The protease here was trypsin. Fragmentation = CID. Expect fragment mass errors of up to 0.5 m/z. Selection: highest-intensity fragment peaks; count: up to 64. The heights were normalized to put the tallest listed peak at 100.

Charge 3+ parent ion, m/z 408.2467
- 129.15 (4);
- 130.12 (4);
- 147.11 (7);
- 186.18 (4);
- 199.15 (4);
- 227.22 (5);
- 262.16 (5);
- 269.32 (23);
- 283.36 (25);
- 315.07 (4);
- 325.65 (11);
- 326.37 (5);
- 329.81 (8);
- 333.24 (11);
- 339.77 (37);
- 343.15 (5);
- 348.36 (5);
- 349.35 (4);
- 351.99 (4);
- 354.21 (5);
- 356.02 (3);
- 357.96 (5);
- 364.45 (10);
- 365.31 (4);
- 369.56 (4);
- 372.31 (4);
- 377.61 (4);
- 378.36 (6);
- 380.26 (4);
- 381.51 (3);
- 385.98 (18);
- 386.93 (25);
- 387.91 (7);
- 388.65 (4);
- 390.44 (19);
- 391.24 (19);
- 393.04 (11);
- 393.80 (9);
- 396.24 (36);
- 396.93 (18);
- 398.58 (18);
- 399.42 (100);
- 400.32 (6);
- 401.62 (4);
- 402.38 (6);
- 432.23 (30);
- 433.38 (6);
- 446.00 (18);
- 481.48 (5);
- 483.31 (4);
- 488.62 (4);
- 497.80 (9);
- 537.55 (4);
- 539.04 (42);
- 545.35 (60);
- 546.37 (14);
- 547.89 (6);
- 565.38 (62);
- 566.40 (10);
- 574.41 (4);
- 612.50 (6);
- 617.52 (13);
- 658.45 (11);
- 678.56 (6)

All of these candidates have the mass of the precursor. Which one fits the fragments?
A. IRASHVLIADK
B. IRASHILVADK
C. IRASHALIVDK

Option B. How many b and y ions does each candidate match? 11 for A, 16 for B and 10 for C.

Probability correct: 0.99
Peak assignments:
129.15	y1-18
147.11	y1
262.16	y2
283.36	b5^2
329.81	y6^2
333.24	y3
339.77	b6^2
396.24	b7^2
398.58	y7^2
432.23	y4
433.38	y4+i
446.00	b8^2
481.48	b9^2
539.04	b10^2
545.35	y5
546.37	y5+i
565.38	b5
566.40	b5+i
658.45	y6
678.56	b6